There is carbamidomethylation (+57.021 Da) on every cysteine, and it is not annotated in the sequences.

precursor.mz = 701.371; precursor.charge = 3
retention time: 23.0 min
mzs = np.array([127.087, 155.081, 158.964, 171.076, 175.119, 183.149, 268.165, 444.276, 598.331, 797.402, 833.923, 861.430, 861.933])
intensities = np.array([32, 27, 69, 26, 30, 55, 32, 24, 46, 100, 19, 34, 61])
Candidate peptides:
* LGPLGAPGEDGRP[Oxidation]GPP[Oxidation]GSIGIR, probability 35%
Precursor neutral mass: 2101.091 Da
What each peak is: 127.087: internal-GP-CO, 155.081: internal-GP, 171.076: internal-P[Oxidation]G, 175.119: y1, 268.165: b3, 598.331: y12^2+, 797.402: y16^2+, 861.430: y18^2+, 861.933: y18^2+ M+1

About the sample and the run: Sample from Homo sapiens. The sample: material: Achilles tendon; extract: fascicle (laser capture). Proteins were subjected to digestion with trypsin. Measurements were performed with Q Exactive as the instrument.